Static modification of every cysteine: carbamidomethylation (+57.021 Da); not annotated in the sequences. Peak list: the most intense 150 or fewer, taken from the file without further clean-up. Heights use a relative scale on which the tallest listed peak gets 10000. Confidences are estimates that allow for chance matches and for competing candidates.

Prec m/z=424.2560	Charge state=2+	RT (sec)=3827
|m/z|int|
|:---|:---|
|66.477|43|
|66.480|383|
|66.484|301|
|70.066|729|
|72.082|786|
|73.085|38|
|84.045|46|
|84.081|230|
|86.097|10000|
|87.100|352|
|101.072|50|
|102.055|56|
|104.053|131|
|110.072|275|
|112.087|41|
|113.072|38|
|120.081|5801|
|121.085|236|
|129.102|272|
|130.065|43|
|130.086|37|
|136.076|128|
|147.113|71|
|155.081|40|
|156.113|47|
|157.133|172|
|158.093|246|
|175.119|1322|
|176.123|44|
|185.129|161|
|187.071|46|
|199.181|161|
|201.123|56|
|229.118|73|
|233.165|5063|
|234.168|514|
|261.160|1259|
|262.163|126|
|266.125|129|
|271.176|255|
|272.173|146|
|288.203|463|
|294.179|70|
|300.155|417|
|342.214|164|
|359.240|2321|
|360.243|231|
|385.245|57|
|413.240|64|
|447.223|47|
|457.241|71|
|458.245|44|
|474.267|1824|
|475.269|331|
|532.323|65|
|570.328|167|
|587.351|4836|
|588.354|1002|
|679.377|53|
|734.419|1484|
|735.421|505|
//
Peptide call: LFLDAIR
Probability: 95%
PTMs: none | Elemental formula: C40H66N10O10 | Calculated monoisotopic mass: 846.4963 Da | Precursor mass error: +1.3 ppm | Matched intensity: 90% | Bonds covered: 6 of 6 | Protein: Orotate phosphoribosyltransferase (pyrE, Q1D3H4) | Location: 56-62 | Protein's organism: Myxococcus xanthus | Precursor neutral mass: 846.497 Da | Stretches of unproven order: none
Peak assignments: y1 = 175.119, y2 = 288.203, y3 = 359.240, y4 = 474.267, y5 = 587.351, y5(2+) = 294.179, y6 = 734.419, b2 = 261.160, y1-NH3 = 158.093, y2-NH3 = 271.176, y3-NH3 = 342.214, y4-NH3 = 457.241, y5-NH3 = 570.328, a2 = 233.165, internal-AI-CO = 157.133, internal-AI = 185.129, internal-DA = 187.071, internal-LD-CO = 201.123, internal-LD = 229.118, internal-LDA = 300.155, internal-LDAI = 413.240, internal-FLDA = 447.223, Imm-L/I = 86.097, Imm-R-NH3 = 112.087, Imm-F = 120.081, Imm-L/I 13C = 87.100, Imm-F 13C = 121.085, y1 13C = 176.123, a2 13C = 234.168, b2 13C = 262.163, y3 13C = 360.243, y4-NH3 13C = 458.245, y4 13C = 475.269, y5 13C = 588.354, y6 13C = 735.421

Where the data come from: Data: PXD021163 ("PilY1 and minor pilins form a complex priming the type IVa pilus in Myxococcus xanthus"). The origin of the sample is Myxococcus xanthus DK 1622. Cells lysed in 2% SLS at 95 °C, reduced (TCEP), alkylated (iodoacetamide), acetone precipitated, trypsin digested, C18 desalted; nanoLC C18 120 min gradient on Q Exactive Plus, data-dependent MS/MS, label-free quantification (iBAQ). Sample conditions: strain: DK1622 derivative. The protein sample was treated with trypsin for digestion.